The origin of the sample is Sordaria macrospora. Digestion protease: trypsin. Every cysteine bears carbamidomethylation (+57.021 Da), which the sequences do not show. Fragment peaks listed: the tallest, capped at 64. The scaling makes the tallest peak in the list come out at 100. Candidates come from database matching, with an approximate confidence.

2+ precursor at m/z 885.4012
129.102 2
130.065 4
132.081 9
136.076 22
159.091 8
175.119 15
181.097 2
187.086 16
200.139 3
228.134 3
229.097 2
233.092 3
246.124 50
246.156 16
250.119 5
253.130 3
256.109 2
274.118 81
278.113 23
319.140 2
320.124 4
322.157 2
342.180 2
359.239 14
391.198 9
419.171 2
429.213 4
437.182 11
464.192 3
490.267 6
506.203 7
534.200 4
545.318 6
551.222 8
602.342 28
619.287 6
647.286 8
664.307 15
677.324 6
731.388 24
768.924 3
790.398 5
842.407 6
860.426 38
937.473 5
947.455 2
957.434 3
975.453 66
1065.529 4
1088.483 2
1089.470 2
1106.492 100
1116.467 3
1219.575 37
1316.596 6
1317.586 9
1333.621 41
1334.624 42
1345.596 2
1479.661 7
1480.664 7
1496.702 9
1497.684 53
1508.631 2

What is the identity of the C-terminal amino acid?
R (arginine).

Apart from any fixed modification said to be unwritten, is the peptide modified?
No reportable modification.

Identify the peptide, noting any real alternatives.
SWYNLMDEEGWIAR (99%)

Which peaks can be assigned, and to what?
y9 (1106.492), b2 (274.118), y8 (975.453), a2 (246.124), y11 iso1 (1334.624), y11 (1333.621), y7 (860.426), y10 (1219.575), y5 (602.342), y6 (731.388), int. YN (278.113), imm(Y) (136.076), y2 (246.156), b5 (664.307), y1 (175.119), y3 (359.239), b3 (437.182), int. YNL (391.198), imm(W) (159.091), b4 (551.222), b5-17 (647.286), y12-17 iso1 (1480.664), y12-17 (1479.661), y7-18 (842.407), y11-17 (1316.596), y4 (545.318), int. YN-28 (250.119), b4-17 (534.200), int. NL (228.134), int. WYN (464.192), int. NL-28 (200.139), y8-18 (957.434), y9-17 (1089.470), y9-18 (1088.483), b2-18 (256.109), b3-18 (419.171)